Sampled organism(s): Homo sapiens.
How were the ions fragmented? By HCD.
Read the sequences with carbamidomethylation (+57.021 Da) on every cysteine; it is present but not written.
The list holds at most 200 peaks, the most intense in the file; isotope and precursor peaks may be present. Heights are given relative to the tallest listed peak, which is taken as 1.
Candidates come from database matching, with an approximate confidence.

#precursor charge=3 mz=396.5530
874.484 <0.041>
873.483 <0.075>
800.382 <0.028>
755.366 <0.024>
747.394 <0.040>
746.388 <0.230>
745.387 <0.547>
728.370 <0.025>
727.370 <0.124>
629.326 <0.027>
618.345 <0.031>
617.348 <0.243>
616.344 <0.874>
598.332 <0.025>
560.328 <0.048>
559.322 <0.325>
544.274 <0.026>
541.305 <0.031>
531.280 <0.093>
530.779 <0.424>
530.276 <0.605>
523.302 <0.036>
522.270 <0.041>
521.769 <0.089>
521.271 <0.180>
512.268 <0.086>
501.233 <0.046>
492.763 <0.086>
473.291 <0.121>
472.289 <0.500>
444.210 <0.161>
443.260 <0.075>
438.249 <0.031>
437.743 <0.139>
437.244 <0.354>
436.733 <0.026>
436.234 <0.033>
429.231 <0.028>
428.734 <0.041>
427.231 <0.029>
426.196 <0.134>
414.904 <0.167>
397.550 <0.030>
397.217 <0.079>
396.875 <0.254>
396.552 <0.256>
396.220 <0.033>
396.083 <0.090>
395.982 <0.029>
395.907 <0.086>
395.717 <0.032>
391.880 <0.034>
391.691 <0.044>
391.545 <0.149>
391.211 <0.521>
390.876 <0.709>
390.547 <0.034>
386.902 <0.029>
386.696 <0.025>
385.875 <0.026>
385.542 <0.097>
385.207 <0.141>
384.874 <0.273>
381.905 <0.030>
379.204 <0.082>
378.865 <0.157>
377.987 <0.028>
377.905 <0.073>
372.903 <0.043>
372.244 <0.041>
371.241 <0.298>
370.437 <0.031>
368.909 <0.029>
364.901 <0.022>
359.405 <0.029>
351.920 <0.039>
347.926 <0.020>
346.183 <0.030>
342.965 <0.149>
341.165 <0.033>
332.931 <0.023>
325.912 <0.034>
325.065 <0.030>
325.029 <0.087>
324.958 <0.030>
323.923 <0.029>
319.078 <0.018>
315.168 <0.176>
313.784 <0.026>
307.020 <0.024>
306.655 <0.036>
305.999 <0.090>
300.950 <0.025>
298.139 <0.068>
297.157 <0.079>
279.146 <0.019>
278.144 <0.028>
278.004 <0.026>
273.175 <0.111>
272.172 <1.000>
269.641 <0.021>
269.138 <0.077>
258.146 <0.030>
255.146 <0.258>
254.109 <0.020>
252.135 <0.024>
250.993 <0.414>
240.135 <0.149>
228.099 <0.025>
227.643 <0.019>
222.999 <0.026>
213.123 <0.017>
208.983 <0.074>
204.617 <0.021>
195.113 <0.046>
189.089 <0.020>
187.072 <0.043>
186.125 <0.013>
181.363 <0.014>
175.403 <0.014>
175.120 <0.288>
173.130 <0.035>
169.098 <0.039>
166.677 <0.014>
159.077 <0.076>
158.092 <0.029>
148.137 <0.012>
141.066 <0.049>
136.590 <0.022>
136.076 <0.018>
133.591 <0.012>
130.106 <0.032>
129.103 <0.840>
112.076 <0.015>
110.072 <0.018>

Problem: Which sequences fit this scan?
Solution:
* KGEKEGSTVPR [99%]

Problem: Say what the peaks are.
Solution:
136.590 → y(2)++
158.092 → y(1)-NH3
159.077 → int. GE-CO
169.098 → b(2)-NH3
175.120 → y(1)
186.125 → b(2)
187.072 → int. GE
189.089 → int. ST
227.643 → y(4)-H2O++
240.135 → int. EK-H2O
255.146 → y(2)-NH3
258.146 → int. EK
272.172 → y(2)
273.175 → y(2) isotope
278.144 → b(5)-NH3++
297.157 → b(3)-H2O
298.139 → b(3)-NH3
306.655 → b(6)-NH3++
315.168 → b(3)
371.241 → y(3)
372.244 → y(3) isotope
385.207 → int. STVP
390.547 → precursor-H2O+++
390.876 → precursor-NH3+++
391.211 → precursor-NH3+++ isotope
391.545 → precursor-NH3+++ 2nd isotope
391.880 → precursor-NH3+++ 3rd isotope
396.552 → precursor+++
428.734 → y(8)-NH3++
437.244 → y(8)++
437.743 → y(8)++ isotope
443.260 → b(4)
444.210 → int. GEKE
472.289 → y(4)
473.291 → y(4) isotope
492.763 → y(9)-H2O++
521.271 → y(10)-H2O++
521.769 → y(10)-H2O++ isotope
522.270 → y(10)-H2O++ 2nd isotope
530.276 → y(10)++
530.779 → y(10)++ isotope
531.280 → y(10)++ 2nd isotope
541.305 → y(5)-H2O
559.322 → y(5)
560.328 → y(5) isotope
598.332 → y(6)-H2O
616.344 → y(6)
617.348 → y(6) isotope
629.326 → b(6)
727.370 → y(7)-H2O
728.370 → y(7)-H2O isotope
745.387 → y(7)
746.388 → y(7) isotope
747.394 → y(7) 2nd isotope
800.382 → b(8)-NH3
873.483 → y(8)
874.484 → y(8) isotope

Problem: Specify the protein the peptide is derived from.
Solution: Complement component C1q receptor (CD93, Q9NPY3), residues 486 to 496.

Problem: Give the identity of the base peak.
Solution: What appears at m/z 272.172 is y(2), namely the last 2 residues (PR), charge 1+.